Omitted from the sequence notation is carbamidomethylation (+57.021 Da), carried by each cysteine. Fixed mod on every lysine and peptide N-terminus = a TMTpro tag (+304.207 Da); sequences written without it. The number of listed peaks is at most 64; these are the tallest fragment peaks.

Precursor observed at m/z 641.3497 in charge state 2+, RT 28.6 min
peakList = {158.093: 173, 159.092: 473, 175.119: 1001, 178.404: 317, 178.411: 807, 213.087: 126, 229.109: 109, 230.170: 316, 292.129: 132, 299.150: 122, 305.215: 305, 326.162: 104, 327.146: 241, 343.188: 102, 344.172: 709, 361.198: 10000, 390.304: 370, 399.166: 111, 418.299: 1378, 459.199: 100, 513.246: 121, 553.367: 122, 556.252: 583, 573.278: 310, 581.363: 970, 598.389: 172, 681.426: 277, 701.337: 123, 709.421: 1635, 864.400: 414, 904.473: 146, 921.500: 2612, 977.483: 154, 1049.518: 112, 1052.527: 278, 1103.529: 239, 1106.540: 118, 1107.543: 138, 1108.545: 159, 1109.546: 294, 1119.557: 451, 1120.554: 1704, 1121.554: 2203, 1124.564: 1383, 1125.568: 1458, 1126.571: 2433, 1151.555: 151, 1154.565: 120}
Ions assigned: 175.119 = y1, 361.198 = y2, 573.278 = y4, 701.337 = y5, 864.400 = y6, 418.299 = b1, 581.363 = b2, 709.421 = b3, 921.500 = b5, 158.093 = y1-NH3, 343.188 = y2-H2O, 344.172 = y2-NH3, 459.199 = y3-NH3, 556.252 = y4-NH3, 904.473 = b5-NH3, 390.304 = a1, 553.367 = a2, 681.426 = a3, 213.087 = internal PD, 292.129 = internal YQ, 399.166 = internal PDW, 159.092 = Imm-W, 305.215 = whole tag
Assignment: LYQPDWR
Confidence: 0.98
Lower-ranked matches: none in contention
PTMs: only the fixed ones; Molecular formula: C54[13C]7H89N13[15N]2O15; Calculated mass: 1280.6838 Da; Mass error: +0.8 ppm; Bonds covered: 5 of 6; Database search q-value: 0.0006; Measured neutral mass: 1280.685 Da

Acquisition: The sample under study is from Homo sapiens. Sample conditions: strain: HCT116; material: cell lysate; extract: soluble fraction after 48-58 °C heat gradient; multiplexed treatments: water control, O-acetyl-ADP-ribose, ADP-ribose, nicotinamide, NAD, AMP (1 mM each). The sample was digested using trypsin. Spectra from Orbitrap Fusion Lumos, fragmentation method HCD.